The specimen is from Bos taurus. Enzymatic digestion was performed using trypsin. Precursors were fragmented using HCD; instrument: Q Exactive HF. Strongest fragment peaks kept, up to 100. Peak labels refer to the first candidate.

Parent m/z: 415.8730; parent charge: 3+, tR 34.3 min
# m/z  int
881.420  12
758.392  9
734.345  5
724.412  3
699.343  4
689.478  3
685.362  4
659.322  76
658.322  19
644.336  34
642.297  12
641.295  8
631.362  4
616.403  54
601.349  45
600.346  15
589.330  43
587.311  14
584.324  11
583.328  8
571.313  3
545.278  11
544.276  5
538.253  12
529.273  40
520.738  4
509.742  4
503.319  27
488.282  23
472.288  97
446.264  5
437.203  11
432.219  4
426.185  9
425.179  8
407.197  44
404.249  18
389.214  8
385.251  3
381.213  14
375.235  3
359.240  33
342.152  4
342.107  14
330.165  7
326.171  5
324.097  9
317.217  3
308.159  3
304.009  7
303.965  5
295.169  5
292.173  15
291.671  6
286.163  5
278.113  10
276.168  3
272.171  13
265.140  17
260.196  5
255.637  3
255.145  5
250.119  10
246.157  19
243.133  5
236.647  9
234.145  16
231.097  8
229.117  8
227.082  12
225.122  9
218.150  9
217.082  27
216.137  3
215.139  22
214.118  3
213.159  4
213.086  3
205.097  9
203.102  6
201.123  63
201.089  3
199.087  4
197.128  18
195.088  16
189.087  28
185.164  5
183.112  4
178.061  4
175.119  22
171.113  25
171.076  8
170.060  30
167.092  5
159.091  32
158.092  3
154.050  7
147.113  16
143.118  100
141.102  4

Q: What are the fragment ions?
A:
| m/z | ion |
|---|---|
| 143.118 | a2 |
| 147.113 | y1 |
| 171.113 | b2 |
| 201.123 | y2-NH3 |
| 218.150 | y2 |
| 317.217 | y3 |
| 446.264 | y4 |
| 509.742 | y8²⁺ |
| 538.253 | y9²⁺ |
| 734.345 | y6 |
| 881.420 | y7 |

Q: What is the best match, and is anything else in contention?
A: GIGHFC(cam)QEVAK (99%)

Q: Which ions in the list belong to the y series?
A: y1, y2, y3, y4, y6, y7, y8 and y9.